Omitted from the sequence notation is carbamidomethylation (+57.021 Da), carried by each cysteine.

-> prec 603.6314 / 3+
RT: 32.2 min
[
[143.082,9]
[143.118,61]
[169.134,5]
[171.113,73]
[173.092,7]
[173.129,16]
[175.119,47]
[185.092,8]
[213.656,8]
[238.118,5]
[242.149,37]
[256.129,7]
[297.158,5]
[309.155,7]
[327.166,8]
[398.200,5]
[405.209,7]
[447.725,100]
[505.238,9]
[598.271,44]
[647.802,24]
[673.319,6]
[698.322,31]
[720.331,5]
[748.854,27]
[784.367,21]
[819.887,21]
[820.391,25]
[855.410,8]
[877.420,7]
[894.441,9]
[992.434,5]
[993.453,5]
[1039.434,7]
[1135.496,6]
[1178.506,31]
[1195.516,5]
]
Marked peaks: 175.12 (y1 +R), 405.21 (y3 +TE), 894.44 (y7), 447.73 (y7(2+)), 505.24 (y8(2+) +D), 598.27 (y10(2+) +GE), 647.80 (y11(2+) +V), 698.32 (y12(2+) +T), 748.85 (y13(2+) +T), 784.37 (y14(2+) +A), 819.89 (y15(2+) +A), 855.41 (y16(2+) +A), 171.11 (b2 +VA), 242.15 (b3 +A), 673.32 (y5-NH3), 820.39 (y6-NH3), 877.42 (y7-NH3), 992.43 (y8-NH3), 1178.51 (y10-NH3), 143.12 (a2), 143.08 (internal AA), 173.09 (internal AT)
Proposed peptide: VAAATTVGEDGFERTER [very high, 99%]
PTMs: none; Elemental formula: C75H121N23O29; Calculated monoisotopic mass: 1807.8701 Da; Error: +1.3 ppm; Bonds covered: 11 of 16; Precursor neutral mass: 1807.872 Da

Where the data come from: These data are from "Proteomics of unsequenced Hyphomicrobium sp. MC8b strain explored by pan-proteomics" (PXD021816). Organism of origin: Hyphomicrobium sp. MC8b. Sample conditions: strain: MC8b; material: cells; medium: mineral minimal medium; time: exponential phase; genome: PRJEB40967. For digestion, trypsin was used. Data acquired on Q Exactive HF.